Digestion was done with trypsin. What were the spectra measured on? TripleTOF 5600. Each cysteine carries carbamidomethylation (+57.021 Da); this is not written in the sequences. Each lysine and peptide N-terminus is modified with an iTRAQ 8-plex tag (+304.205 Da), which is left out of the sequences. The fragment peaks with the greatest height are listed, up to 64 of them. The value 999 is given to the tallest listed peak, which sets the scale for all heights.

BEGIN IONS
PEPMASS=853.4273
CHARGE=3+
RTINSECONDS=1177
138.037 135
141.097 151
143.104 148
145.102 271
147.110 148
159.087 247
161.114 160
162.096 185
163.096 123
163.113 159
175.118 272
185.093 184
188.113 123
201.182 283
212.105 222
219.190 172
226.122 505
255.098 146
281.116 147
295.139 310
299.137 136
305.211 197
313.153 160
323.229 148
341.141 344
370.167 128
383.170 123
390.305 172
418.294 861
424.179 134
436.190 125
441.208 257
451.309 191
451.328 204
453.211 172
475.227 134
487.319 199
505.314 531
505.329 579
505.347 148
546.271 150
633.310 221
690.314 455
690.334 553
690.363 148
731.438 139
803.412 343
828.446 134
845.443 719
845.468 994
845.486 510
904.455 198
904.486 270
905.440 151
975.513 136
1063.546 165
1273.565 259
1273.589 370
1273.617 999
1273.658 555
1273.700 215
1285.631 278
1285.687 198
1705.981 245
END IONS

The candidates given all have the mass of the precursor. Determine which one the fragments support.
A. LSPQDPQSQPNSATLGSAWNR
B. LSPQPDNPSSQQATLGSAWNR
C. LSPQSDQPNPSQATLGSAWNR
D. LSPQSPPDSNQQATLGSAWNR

LSPQDPQSQPNSATLGSAWNR, listed as A.

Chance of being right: 0.99
Labelled peaks:
m/z 1273.617: y(12)
m/z 845.468: b(5)
m/z 418.294: b(1)
m/z 505.329: b(2)
m/z 690.334: y(6)
m/z 803.412: y(7)
m/z 175.118: y(1)
m/z 441.208: internal PQSQ
m/z 633.310: y(5)
m/z 487.319: b(2)-H2O
m/z 904.455: y(8)
m/z 1285.687: b(9)
m/z 305.211: intact tag
m/z 390.305: a(1)
m/z 546.271: y(4)
m/z 975.513: y(9)
m/z 828.446: b(5)-NH3